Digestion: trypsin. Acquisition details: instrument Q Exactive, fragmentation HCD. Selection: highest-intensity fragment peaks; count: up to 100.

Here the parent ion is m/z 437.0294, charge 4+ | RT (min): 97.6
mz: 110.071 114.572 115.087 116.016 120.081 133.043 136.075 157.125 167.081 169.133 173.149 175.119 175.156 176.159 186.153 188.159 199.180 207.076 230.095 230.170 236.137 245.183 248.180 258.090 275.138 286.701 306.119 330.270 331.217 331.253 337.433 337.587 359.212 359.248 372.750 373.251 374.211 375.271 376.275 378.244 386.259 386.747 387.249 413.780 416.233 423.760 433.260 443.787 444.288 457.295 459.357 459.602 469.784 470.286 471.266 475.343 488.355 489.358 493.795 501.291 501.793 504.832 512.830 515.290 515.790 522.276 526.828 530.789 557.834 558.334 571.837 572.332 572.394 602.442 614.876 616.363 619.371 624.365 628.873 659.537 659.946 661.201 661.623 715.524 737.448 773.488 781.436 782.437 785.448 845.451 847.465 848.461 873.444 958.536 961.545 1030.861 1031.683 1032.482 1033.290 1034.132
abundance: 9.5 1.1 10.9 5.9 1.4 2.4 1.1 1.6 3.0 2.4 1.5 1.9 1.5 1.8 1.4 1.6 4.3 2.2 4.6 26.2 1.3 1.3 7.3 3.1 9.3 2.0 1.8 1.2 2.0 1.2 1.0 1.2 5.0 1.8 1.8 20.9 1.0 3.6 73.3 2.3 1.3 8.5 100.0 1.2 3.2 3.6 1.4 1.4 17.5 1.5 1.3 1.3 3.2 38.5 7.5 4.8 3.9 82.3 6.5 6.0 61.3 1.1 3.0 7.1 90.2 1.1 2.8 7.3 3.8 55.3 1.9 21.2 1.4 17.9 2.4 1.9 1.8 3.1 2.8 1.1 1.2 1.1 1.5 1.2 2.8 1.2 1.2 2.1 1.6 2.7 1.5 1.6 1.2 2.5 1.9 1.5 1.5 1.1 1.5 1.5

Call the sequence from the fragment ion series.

In neutral form, the 4+ precursor at m/z 437.0294 has a mass of 1744.088 Da.

The y ladder begins at 19.018 (water plus a proton) and is read from the C-terminus:
y1 376.275: +357.257 = K(+229.16)
y2 489.358: +113.083 = L/I
y3 602.442: +113.084 = L/I
y4 715.524: +113.082 = L/I
Mass difference, last y ion to MH+: 1029.57 = a stretch that the mass alone does not identify

b ladder, starting at 1.007 for a proton, read from the N-terminus:
b1 359.212: +358.205 = E with the terminal +229.16
b2 416.233: +57.021 = G
b3 773.488: +357.255 = K(+229.16)

b 773.488 plus y 715.524 differs from the neutral mass plus two protons by 257.09 = a gap that may be C(+57.02) + P, or E + Q (this step gives no order)

Reading, N- to C-terminus: (tmt)-EGK(tmt)[257.09 Da]LLLK(tmt) (unresolved stretches are given as masses). L stands for leucine or isoleucine, which have the same mass.

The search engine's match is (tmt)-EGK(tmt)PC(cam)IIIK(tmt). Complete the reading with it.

Gap 257.09 -> PC(cam) (257.083)
The whole peptide comes to 1744.089 Da, against 1744.088 measured.

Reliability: 0.99
Assigned peaks: [(133.043, "imm C(cam)"), (230.095, "internal PC(cam)-CO"), (230.170, "tag ion"), (245.183, "y2 2+"), (258.090, "internal PC(cam)"), (331.217, "a1"), (359.212, "b1"), (359.248, "y1-NH3"), (376.275, "y1"), (378.244, "b3-H2O 2+"), (387.249, "b3 2+"), (416.233, "b2"), (489.358, "y2"), (515.790, "b5 2+"), (572.332, "b6 2+"), (602.442, "y3"), (628.873, "b7 2+"), (715.524, "y4"), (773.488, "b3")]